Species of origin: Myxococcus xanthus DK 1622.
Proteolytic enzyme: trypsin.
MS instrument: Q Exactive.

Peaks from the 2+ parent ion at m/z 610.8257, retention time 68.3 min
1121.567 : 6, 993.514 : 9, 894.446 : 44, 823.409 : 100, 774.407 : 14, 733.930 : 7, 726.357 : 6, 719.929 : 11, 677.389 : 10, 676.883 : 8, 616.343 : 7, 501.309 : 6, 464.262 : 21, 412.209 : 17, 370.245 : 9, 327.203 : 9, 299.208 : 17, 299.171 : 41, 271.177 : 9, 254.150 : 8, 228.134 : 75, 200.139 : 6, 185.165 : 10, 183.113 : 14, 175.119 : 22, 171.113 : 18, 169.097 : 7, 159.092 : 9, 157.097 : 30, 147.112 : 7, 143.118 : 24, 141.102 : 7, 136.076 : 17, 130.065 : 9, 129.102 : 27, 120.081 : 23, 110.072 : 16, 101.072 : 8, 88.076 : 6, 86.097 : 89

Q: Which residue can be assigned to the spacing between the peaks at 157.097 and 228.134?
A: The two peaks differ by 71.037; this matches alanine (A), residue mass 71.037.

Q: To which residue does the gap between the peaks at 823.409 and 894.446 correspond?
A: The gap equals 71.037 and corresponds to alanine (A), which has a residue mass of 71.037.

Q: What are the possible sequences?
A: VGAVAPFDAFAR
Confidence in the match: 99%

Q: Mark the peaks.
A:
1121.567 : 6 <y(11)>, 993.514 : 9 <y(9)>, 894.446 : 44 <y(8)>, 823.409 : 100 <y(7)>, 774.407 : 14 <n/a>, 733.930 : 7 <n/a>, 726.357 : 6 <y(6)>, 719.929 : 11 <n/a>, 677.389 : 10 <n/a>, 676.883 : 8 <n/a>, 616.343 : 7 <n/a>, 501.309 : 6 <n/a>, 464.262 : 21 <y(4)>, 412.209 : 17 <y(7)^2>, 370.245 : 9 <n/a>, 327.203 : 9 <b(4)>, 299.208 : 17 <a(4)>, 299.171 : 41 <int GAVA>, 271.177 : 9 <n/a>, 254.150 : 8 <n/a>, 228.134 : 75 <b(3)>, 200.139 : 6 <a(3)>, 185.165 : 10 <n/a>, 183.113 : 14 <n/a>, 175.119 : 22 <y(1)>, 171.113 : 18 <int AV>, 169.097 : 7 <int AP>, 159.092 : 9 <n/a>, 157.097 : 30 <b(2)>, 147.112 : 7 <n/a>, 143.118 : 24 <int AV-CO>, 141.102 : 7 <int AP-CO>, 136.076 : 17 <n/a>, 130.065 : 9 <n/a>, 129.102 : 27 <a(2)>, 120.081 : 23 <F immonium>, 110.072 : 16 <n/a>, 101.072 : 8 <n/a>, 88.076 : 6 <n/a>, 86.097 : 89 <n/a>

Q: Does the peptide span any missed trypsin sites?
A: Missed cleavages: none.